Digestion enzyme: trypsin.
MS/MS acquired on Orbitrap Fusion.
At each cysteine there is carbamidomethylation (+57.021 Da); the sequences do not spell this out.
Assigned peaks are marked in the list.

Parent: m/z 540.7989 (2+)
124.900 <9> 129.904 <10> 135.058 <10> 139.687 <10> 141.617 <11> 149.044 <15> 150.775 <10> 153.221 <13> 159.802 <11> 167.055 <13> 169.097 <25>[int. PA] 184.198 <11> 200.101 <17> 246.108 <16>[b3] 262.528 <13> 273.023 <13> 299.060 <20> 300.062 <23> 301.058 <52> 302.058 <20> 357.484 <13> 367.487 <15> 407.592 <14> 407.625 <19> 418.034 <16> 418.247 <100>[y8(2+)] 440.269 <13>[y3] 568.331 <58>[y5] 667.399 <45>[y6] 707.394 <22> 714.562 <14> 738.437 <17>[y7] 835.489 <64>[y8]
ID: SGTPAVGAHRK (confidence 99%)
Formula: C45H77N17O14; Calculated monoisotopic mass: 1079.5836 Da; Matched intensity: 46%; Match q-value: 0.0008; Neutral mass: 1079.583 Da; Residues the ladder does not order: S1-T3, G7-A8, H9-K11